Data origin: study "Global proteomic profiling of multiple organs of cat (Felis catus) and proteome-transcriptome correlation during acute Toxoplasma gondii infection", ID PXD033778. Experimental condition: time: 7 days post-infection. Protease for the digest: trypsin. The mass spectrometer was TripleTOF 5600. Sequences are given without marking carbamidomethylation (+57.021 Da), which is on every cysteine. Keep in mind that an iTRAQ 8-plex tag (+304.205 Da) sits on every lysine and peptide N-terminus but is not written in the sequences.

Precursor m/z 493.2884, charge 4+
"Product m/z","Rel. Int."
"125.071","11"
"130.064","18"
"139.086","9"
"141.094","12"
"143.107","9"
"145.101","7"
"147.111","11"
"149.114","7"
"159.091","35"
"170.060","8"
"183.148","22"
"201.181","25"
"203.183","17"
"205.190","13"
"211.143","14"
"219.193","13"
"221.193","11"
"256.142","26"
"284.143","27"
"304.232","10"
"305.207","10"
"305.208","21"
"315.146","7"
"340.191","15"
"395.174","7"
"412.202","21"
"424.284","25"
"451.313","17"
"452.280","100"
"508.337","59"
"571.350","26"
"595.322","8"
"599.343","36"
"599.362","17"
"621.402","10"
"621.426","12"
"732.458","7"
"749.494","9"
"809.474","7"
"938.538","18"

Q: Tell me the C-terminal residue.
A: K = lysine.

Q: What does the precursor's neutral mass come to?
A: Mass (neutral) 1969.124 Da, computed as (m/z − 1.00728) × 4.

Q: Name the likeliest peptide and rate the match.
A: FFPLEPWQIGK
Confidence: confident, 99%
Other candidates: none

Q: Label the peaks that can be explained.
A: 159.091 [Imm-W], 183.148 [internal PL-CO], 211.143 [internal PL], 315.146 [internal WQ], 424.284 [a(1)], 451.313 [y(1)], 452.280 [b(1)], 508.337 [y(2)], 571.350 [a(2)], 599.343 [b(2)], 621.426 [y(3)], 732.458 [y(4)-NH3], 749.494 [y(4)], 809.474 [b(4)], 938.538 [b(5)]